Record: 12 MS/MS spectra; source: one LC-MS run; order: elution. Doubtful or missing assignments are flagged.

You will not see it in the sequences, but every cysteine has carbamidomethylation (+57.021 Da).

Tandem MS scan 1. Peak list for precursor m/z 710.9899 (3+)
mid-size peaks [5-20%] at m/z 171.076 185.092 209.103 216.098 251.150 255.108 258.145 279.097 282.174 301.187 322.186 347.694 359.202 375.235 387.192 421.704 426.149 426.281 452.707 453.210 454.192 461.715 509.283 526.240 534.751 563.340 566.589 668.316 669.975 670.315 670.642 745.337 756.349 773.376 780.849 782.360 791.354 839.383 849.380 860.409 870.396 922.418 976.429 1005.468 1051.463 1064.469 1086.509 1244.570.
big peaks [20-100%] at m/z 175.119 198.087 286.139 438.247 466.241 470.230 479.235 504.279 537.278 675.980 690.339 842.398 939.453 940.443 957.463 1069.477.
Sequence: RGVLHMMN(+0.98)NTGQSCNAPSR
Probability correct: 45%
Next best: RGVLHMMNN(+0.98)TGQSCNAPSR, 20%; RGVLHMMNNTGQSCNAPSR isolated at M+1, 10%
Deamidation and a 13C precursor both add about 1 Da.
Peak annotations (best match): y1 at 175.119, b5^2 at 282.174, b6^2 at 347.694, y3 at 359.202, b4 at 426.281, b5 at 563.340, y7 at 791.354, b8 at 940.443, y9 at 976.429

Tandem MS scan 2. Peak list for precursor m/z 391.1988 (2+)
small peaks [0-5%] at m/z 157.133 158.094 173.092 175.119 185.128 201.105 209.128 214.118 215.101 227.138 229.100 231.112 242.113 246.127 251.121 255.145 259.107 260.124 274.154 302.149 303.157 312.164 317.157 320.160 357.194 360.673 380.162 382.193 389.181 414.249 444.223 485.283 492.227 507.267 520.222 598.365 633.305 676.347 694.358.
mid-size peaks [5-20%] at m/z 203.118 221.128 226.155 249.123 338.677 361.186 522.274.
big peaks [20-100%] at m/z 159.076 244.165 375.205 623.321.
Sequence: SATFMPK
Probability correct: 80%
Peak annotations: b2 at 159.076, internal AT at 173.092, internal MP-CO at 201.105, internal TF-CO at 221.128, y2-H2O at 226.155, y2-NH3 at 227.138, internal MP at 229.100, internal TF-H2O at 231.112, b3-H2O at 242.113, y2 at 244.165, internal TF at 249.123, b3 at 260.124, internal ATF-H2O at 302.149, y5-H2O^2 at 303.157, y5^2 at 312.164, internal ATF at 320.160, y6-H2O^2 at 338.677, y3-H2O at 357.194, y3 at 375.205, internal TFM at 380.162, precursor-H2O^2 at 382.193, b4-H2O at 389.181, b5-H2O at 520.222, y4 at 522.274, y5 at 623.321, y6-H2O at 676.347, y6 at 694.358

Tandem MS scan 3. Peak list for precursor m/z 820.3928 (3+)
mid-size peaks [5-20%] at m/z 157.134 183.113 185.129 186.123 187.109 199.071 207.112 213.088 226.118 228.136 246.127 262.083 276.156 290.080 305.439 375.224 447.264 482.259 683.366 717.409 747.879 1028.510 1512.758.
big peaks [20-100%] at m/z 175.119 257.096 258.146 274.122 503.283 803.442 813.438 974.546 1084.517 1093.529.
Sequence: LCEGNCVIEQSGHGTVTIGAVEK isolated at M+1
Probability correct: 80%
Next best: LCEGN(+0.98)CVIEQSGHGTVTIGAVEK, 10%
Deamidation and a 13C precursor both add about 1 Da.
Peak annotations (best match): internal GAV at 228.136, a2 at 246.127, y2-H2O at 258.146, b2 at 274.122, y2 at 276.156, internal CE at 290.080, y3 at 375.224, y5 at 503.283, y14-H2O^2 at 683.366, y7 at 717.409, y15-H2O^2 at 747.879, y16^2 at 813.438, y10 at 974.546, y20^2 at 1028.510, y21-NH3^2 at 1084.517, y15 at 1512.758

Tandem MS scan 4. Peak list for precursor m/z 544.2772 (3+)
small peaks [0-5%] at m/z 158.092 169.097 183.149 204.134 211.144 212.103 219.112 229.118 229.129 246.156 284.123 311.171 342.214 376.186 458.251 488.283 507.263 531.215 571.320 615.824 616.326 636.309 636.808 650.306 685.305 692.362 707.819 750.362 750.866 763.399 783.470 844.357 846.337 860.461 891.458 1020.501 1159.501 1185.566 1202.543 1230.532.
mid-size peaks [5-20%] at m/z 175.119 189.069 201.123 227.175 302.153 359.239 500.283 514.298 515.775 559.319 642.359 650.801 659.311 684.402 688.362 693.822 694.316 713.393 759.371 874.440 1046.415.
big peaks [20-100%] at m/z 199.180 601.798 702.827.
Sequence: LLSN(+0.98)GDRWEAEIAR
Probability correct: 99%
Chemical formula: C70H111N21O24; Calculated monoisotopic mass: 1629.8111 Da; Matched intensity: 73%; Backbone bonds with an ion: 12 of 13; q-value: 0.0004; Residues whose order the peaks leave open: G5-D6
Peak annotations: y1-NH3 at 158.092, y1 at 175.119, a2 at 199.180, internal LS at 201.123, b2 at 227.175, y2-NH3 at 229.129, y2 at 246.156, y3-NH3 at 342.214, y3 at 359.239, y4 at 488.283, y8-NH3^2 at 507.263, y8^2 at 515.775, y5 at 559.319, y10^2 at 601.798, y11-H2O^2 at 650.306, y11-NH3^2 at 650.801, y11^2 at 659.311, y6 at 688.362, y12-H2O^2 at 693.822, y12-NH3^2 at 694.316, y12^2 at 702.827, y13-H2O^2 at 750.362, y13-H2O^2 13C at 750.866, y13^2 at 759.371, y7 at 874.440, y10-NH3 at 1185.566

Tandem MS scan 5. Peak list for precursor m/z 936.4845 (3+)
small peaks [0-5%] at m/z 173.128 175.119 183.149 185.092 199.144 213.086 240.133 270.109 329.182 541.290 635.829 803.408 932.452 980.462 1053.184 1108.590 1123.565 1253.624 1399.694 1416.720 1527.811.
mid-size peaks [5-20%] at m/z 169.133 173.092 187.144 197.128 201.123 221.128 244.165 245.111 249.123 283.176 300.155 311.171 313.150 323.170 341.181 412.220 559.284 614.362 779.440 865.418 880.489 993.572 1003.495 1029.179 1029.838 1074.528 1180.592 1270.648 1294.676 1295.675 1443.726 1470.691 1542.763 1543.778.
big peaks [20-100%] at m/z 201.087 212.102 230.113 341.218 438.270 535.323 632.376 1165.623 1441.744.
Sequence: EAVFTCTIKEVKEPVAAEIDDELAK isolated at M+2
Probability correct: 90%
Chemical formula: C123H201N29O43S; Calculated monoisotopic mass: 2804.4154 Da; Matched intensity: 17%; Backbone bonds with an ion: 9 of 24; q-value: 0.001; Residues whose order the peaks leave open: E1-A2, F4-V11, P14-V15, I19-K25
Peak annotations: a2 at 173.092, b2 at 201.087, y2-NH3 at 201.123, b3 at 300.155, y12^2 at 635.829, y7 at 803.408, y8 at 932.452, y9 at 1003.495, y10 at 1074.528, y22^2 at 1253.624, y12 at 1270.648, y23-NH3^2 at 1294.676, y13 at 1399.694, y14 at 1527.811

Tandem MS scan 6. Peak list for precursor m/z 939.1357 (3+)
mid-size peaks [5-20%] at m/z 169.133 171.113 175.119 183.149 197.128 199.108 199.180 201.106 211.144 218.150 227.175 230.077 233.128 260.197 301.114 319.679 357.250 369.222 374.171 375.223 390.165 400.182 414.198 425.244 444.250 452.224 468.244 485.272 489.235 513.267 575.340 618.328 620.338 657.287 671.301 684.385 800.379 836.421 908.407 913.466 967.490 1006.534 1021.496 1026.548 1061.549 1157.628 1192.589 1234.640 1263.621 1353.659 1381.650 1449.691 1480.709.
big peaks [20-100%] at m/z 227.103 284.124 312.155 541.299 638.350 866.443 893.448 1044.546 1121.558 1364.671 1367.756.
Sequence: ILLSEPYEVPEFPADM(+15.99)TPMPPPEAK isolated at M+1
Probability correct: 90%
Chemical formula: C129H196N26O40S2; Calculated monoisotopic mass: 2813.3544 Da; Matched intensity: 38%; Backbone bonds with an ion: 6 of 24; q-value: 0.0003; Residues whose order the peaks leave open: L3-M16, P18-M19, P21-E23, A24-K25
Peak annotations: a2 at 199.180, y2 at 218.150, b2 at 227.175, internal PAD at 284.124, y6^2 at 319.679, internal PEF at 374.171, internal EPY at 390.165, internal PYEV at 489.235, y5 at 541.299, y6-H2O at 620.338, y6 at 638.350, internal PEFPAD at 657.287, y8 at 866.443, y9 at 967.490, b9-H2O at 1026.548, y14-CH4SO at 1480.709

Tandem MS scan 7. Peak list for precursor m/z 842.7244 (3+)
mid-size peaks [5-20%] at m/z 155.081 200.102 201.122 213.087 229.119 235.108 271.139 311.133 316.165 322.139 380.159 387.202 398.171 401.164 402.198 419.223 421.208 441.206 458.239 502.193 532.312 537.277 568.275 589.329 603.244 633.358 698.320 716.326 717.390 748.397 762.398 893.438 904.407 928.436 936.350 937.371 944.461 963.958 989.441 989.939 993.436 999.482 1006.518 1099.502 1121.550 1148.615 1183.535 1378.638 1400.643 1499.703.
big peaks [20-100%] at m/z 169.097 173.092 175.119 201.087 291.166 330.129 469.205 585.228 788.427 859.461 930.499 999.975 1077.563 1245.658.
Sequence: AEEAQAAGADIVGAEDLMETIQSGK + a sodium ion in place of a proton (+21.982 Da) (site open)
Probability correct: 90%
Peak annotations: a2 at 173.092, internal AAG at 200.102, b2 at 201.087, internal AQA at 271.139, y3 at 291.166, internal AD(+21.98)I at 322.139, b3 at 330.129, b4 at 401.164, y4-NH3 at 402.198, y4 at 419.223, internal AD(+21.98)IV at 421.208, y5 at 532.312, y6 at 633.358, y7 at 762.398, y8 at 893.438, y18^2 at 928.436, y19^2 at 963.958, y20^2 at 999.482, y9 at 1006.518, y10 at 1121.550, y13 at 1378.638

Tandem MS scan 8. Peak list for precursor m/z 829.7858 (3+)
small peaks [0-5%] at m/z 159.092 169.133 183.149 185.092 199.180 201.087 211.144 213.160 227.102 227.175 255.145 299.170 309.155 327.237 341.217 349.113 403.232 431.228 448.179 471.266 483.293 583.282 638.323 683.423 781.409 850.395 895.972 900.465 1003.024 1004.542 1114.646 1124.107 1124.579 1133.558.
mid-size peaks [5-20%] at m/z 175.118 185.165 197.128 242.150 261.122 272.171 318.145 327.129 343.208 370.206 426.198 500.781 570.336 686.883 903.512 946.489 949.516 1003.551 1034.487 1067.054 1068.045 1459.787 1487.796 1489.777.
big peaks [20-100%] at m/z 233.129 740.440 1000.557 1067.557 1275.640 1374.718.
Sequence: GAIIGALTMVPNDVIPYGLVQAPR, carrying a sodium ion in place of a proton (+21.982 Da) at an undetermined site
Probability correct: 90%
Peak annotations: internal VP-CO at 169.133, y1 at 175.118, internal IP-CO at 183.149, internal VI-CO at 185.165, internal VP at 197.128, internal II-CO at 199.180, internal IP at 211.144, internal VI at 213.160, internal II at 227.175, internal PY-CO at 233.129, b3 at 242.150, y2-NH3 at 255.145, internal PY at 261.122, y2 at 272.171, internal VQA at 299.170, internal PYG at 318.145, internal LVQ at 341.217, y3 at 343.208, internal PND(+21.98) at 349.113, internal IPYG at 431.228, internal VPND(+21.98) at 448.179, y4 at 471.266, b6 at 483.293, y9^2 at 500.781, y5 at 570.336, y6 at 683.423, y7 at 740.440, y16^2 at 895.972, y8 at 903.512, y17^2 at 946.489, y9 at 1000.557, y18^2 at 1003.024, y20^2 at 1067.054, y20^2 13C at 1067.557, b13 at 1275.640, b14 at 1374.718, a15 at 1459.787, b15 at 1487.796

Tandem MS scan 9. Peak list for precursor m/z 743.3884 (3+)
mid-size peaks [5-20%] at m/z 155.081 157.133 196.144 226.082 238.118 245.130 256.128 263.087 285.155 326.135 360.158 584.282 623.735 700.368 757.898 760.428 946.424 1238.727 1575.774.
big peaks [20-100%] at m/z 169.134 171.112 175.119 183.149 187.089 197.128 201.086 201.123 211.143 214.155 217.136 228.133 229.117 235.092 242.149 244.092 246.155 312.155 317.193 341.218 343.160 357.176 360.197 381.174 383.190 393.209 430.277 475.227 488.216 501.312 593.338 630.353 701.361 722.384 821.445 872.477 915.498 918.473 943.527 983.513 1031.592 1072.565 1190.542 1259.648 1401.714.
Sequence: QDIMIVAPVDAEAELEALAAR isolated at M+3
Probability correct: 99%
Chemical formula: C96H161N25O33S; Calculated monoisotopic mass: 2224.1409 Da; Matched intensity: 31%; Backbone bonds with an ion: 13 of 20; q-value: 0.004; Residues whose order the peaks leave open: Q1-D2, I5-V6, A7-A11, E14-L15
Peak annotations: y1 at 175.119, b2-H2O at 226.082, b2 at 244.092, y2 at 246.155, internal PVD at 312.155, y3 at 317.193, b3 at 357.176, internal DIM at 360.158, internal APVD at 383.190, y4 at 430.277, b4 at 488.216, y5 at 501.312, y6 at 630.353, b6 at 700.368, y8 at 872.477, y9 at 943.527, y10 at 1072.565

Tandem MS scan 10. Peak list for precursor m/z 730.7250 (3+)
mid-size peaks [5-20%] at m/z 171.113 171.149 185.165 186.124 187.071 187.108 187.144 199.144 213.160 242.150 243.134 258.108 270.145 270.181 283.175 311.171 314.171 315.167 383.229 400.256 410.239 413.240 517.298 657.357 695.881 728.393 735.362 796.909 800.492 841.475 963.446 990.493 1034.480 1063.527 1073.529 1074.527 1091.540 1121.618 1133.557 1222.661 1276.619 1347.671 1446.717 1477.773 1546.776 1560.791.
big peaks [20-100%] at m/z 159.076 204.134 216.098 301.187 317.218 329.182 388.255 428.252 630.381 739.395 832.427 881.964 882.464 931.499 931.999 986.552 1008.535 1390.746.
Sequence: SAGIVVADSPATLGEAVLEAIGK + a sodium ion in place of a proton (+21.982 Da) (site open)
Probability correct: 90%
Peak annotations: b2 at 159.076, internal GI at 171.113, internal VV-CO at 171.149, internal IV-CO at 185.165, y2-H2O at 186.124, internal AD at 187.071, y2-NH3 at 187.108, internal VV at 199.144, y2 at 204.134, internal IV at 213.160, b3 at 216.098, internal AGI at 242.150, internal LE at 243.134, internal PAT at 270.145, internal GIV at 270.181, a4 at 301.187, b4-H2O at 311.171, internal LEA at 314.171, y3 at 317.218, b4 at 329.182, internal PATL at 383.229, y4 at 388.255, a5 at 400.256, b5-H2O at 410.239, internal AVLE at 413.240, b5 at 428.252, y5 at 517.298, y6 at 630.381, y14^2 at 695.881, y15^2 at 739.395, y16^2 at 796.909, y8 at 800.492, y17^2 at 832.427, y18^2 at 881.964, y18^2 13C at 882.464, y19^2 at 931.499, y19^2 13C at 931.999, y10 at 1008.535, y11 at 1121.618, y12 at 1222.661, y14 at 1390.746, y15 at 1477.773, b17 at 1560.791

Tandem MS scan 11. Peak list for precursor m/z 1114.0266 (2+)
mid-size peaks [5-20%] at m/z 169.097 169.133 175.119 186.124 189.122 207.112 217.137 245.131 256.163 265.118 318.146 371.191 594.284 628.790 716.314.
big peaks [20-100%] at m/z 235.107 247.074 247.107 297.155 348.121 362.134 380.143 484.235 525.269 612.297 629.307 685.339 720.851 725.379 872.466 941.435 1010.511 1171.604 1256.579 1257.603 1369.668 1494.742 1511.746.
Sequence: LSDPAQLDGLMDLAAYTDM(+15.99)IG isolated at M+1
Probability correct: 90%
Chemical formula: C95H152N22O35S2; Calculated monoisotopic mass: 2225.0232 Da; Matched intensity: 47%; Backbone bonds with an ion: 8 of 20; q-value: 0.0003; Residues whose order the peaks leave open: L1-A5, D8-L10, M11-D12, Y16-M19, I20-G21
Peak annotations: y2 at 189.122, internal LAA at 256.163, internal PAQ at 297.155, y3-H2O at 318.146, internal YTD-H2O at 362.134, internal DLAA at 371.191, internal YTD at 380.143, b5 at 484.235, b6-H2O at 594.284, b6 at 612.297, b7 at 725.379, b10 at 1010.511, b12 at 1256.579, b13 at 1369.668, b15 at 1511.746

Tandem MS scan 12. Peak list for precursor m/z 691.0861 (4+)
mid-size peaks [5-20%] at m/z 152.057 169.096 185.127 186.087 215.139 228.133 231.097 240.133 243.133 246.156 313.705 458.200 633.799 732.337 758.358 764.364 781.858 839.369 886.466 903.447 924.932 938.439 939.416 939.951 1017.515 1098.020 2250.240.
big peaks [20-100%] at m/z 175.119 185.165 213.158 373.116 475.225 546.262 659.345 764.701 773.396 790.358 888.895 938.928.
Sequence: VLEEPCDILIPAAMEGVINLANADR with a calcium ion in place of two protons (+37.947 Da) (unlocalised)
Probability correct: 40%
Peak annotations: internal PA at 169.096, y1 at 175.119, internal LA at 185.127, a2 at 185.165, internal AN at 186.087, b2 at 213.158, internal LE-CO at 215.139, internal IN at 228.133, internal PAA at 240.133, internal LE at 243.133, internal PCD at 373.116, y4-NH3 at 458.200, y4 at 475.225, y5 at 546.262, y6 at 659.345, y7 at 773.396, y15-NH3^2 at 781.858, y15^2 at 790.358, y8 at 886.466, y17^2 at 903.447, b8-H2O at 938.439, y19^2 at 1017.515

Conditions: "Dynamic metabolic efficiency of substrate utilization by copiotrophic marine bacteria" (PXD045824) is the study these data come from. The study covers Alteromonas macleodii and Ruegeria pomeroyi DSS-3. Two copiotrophic marine bacteria, Ruegeria pomeroyi DSS-3 and Alteromonas macleodii MIT1002, were grown in batch culture on glucose, acetate, or both at equal carbon equivalents. Growth, uptake, respiration and gene and protein expression were followed through the growth cycle to understand determinants of bacterial growth and carbon use efficiency. Proteomes of biological triplicates were measured by label-free LC-MS/MS. The protein sample was treated with trypsin for digestion. Instrument of acquisition: Orbitrap Fusion.